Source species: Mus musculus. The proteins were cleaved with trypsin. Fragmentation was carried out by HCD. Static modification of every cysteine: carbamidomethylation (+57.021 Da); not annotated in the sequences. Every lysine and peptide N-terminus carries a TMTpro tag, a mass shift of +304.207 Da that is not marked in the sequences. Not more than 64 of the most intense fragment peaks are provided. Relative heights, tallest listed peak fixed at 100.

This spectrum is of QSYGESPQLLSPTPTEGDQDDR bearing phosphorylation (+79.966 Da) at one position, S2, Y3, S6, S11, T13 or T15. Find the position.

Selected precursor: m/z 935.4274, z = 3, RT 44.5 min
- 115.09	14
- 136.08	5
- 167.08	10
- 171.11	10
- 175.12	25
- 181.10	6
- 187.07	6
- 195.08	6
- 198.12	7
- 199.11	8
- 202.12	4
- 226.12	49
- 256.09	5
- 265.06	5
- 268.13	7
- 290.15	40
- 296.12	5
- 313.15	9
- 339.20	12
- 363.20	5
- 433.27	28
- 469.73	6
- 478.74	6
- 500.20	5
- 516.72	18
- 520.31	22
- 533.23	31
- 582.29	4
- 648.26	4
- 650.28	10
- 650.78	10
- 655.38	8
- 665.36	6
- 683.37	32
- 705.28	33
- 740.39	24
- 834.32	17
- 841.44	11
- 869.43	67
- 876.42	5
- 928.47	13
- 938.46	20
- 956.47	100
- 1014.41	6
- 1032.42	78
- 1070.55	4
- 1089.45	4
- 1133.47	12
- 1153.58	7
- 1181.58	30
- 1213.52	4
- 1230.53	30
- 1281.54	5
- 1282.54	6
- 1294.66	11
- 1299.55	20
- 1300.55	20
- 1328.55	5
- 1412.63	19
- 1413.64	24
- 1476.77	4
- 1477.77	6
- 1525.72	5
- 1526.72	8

QSYGESPQLLS[Phospho]PTPTEGDQDDR, with S11 as the site. Compatible with y(10)+ at 1133.47 and y(11)+ at 1230.53: S11. Not compatible: T13. Checked against y(9)++ at 516.72, y(9)+ at 1032.42 and y(11)+ at 1230.53: S11 fits, no fit for T15. The modification must be on S11, not on S6, to fit b(6)+ at 956.47, b(8)+ at 1181.58 and b(9)+ at 1294.66.

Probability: 99%
Marked peaks: imm. Y at 136.08 | internal-PT-CO at 171.11 | y(1)+ at 175.12 | internal-PT-H2O at 181.10 | internal-GE at 187.07 | internal-PQ-CO at 198.12 | internal-PT at 199.11 | internal-PQ at 226.12 | internal-S[Phospho]P at 265.06 | y(2)+ at 290.15 | internal-SPQ at 313.15 | internal-PQL at 339.20 | b(1)+ at 433.27 | internal-PTEGD at 500.20 | y(9)++ at 516.72 | b(2)+ at 520.31 | y(4)+ at 533.23 | y(5)+ at 648.26 | y(12)-H3PO4++ at 650.28 | y(12)-H3PO4++ iso1 at 650.78 | a(3)+ at 655.38 | b(3)-H2O+ at 665.36 | b(3)+ at 683.37 | y(6)+ at 705.28 | b(4)+ at 740.39 | y(7)+ at 834.32 | a(5)+ at 841.44 | b(5)+ at 869.43 | a(6)+ at 928.47 | b(6)-H2O+ at 938.46 | b(6)+ at 956.47 | y(9)-H2O+ at 1014.41 | y(9)+ at 1032.42 | y(10)+ at 1133.47 | a(8)+ at 1153.58 | b(8)+ at 1181.58 | y(11)+ at 1230.53 | b(9)+ at 1294.66 | y(12)-H3PO4+ at 1299.55 | y(12)-H3PO4+ iso1 at 1300.55 | y(13)-H3PO4+ at 1412.63 | y(13)-H3PO4+ iso1 at 1413.64 | b(11)-H3PO4+ at 1476.77 | b(11)-H3PO4+ iso1 at 1477.77 | y(14)-H3PO4+ at 1525.72 | y(14)-H3PO4+ iso1 at 1526.72